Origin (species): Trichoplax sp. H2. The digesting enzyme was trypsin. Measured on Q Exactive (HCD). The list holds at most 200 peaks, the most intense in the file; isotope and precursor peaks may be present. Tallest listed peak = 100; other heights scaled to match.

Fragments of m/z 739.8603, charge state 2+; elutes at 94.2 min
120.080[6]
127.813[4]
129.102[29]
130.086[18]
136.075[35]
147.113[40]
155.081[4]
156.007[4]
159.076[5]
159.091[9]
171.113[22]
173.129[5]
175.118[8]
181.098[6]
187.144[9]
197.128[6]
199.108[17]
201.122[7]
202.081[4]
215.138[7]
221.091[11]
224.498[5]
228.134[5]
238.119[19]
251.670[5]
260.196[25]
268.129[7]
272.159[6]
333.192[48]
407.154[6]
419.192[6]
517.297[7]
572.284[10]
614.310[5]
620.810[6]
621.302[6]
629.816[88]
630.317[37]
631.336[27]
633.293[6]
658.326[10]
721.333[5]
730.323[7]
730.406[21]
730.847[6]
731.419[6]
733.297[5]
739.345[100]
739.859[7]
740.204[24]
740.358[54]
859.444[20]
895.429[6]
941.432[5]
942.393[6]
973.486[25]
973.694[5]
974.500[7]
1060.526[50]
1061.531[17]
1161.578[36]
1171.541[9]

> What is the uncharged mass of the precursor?
1477.706 Da, from (m/z − 1.00728) × 2.

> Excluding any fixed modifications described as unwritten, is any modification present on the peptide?
None.

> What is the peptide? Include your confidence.
- YGPTSNEVNQEIK: high

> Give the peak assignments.
129.102 y1-18, 130.086 y1-17, 136.075 immonium Y, 147.113 y1, 155.081 GP internal, 171.113 PT-28 internal, 181.098 PT-18 internal, 199.108 PT internal, 202.081 SN internal, 221.091 b2, 260.196 y2, 419.192 b4, 517.297 y4, 572.284 y10-18(2+), 614.310 y5-17, 620.810 y11-18(2+), 621.302 y11-17(2+), 629.816 y11(2+), 630.317 y11(2+) isotope, 631.336 y5, 658.326 y12(2+), 730.406 y6, 730.847 precursor-18(2+), 739.859 precursor(2+), 859.444 y7, 973.486 y8, 1060.526 y9, 1061.531 y9 isotope, 1161.578 y10

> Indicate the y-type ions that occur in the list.
y1, y2, y4, y5, y6, y7, y8, y9, y10, y11 and y12.

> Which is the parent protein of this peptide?
Endonuclease (TRIADDRAFT_64138, B3S3V7, Trichoplax adhaerens), residues 280 to 292.

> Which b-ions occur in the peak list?
b2 and b4.